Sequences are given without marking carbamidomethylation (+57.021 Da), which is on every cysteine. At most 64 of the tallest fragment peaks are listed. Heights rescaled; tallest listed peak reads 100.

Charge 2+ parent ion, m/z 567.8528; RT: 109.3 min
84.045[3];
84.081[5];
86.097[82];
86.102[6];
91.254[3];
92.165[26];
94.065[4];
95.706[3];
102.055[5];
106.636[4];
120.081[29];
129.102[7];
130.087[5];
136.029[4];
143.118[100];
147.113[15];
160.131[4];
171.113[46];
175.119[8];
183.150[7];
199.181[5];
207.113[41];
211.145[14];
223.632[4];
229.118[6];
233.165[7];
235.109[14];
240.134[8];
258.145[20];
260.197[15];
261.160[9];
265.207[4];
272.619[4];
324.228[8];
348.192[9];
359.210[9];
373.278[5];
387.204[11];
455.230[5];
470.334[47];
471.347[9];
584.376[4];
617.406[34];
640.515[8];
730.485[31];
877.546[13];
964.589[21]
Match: GLSFLFPLLK
Certainty: near certain, 99%
Modifications: none
Molecular formula: C58H91N11O12
Share of listed intensity explained: 83%
Bonds covered: 8 of 9
Protein's organism: Mus musculus
Precursor neutral mass: 1133.691 Da
Order taken from the database: G1-L2
Ions assigned: imm(K-NH3) at 84.081, imm(L/I) at 86.097, imm(F) at 120.081, y1-H2O at 129.102, y1-NH3 at 130.087, a2 at 143.118, y1 at 147.113, b2 at 171.113, internal PL-CO at 183.150, internal SF-CO at 207.113, internal PL at 211.145, internal FL-CO at 233.165, internal SF at 235.109, b3-H2O at 240.134, b3 at 258.145, y2 at 260.197, internal FL at 261.160, internal PLL at 324.228, internal LSF at 348.192, y3 at 373.278, b4-H2O at 387.204, y4 at 470.334, y5 at 617.406, y6 at 730.485, y7 at 877.546, y8 at 964.589

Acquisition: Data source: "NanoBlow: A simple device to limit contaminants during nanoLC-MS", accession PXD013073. This one is from Mus musculus. The sample: material: brain tryptic digest; dose: 100 ng peptide injected. Digestion of the proteins employed trypsin. Fragmentation: HCD; instrument: Q Exactive.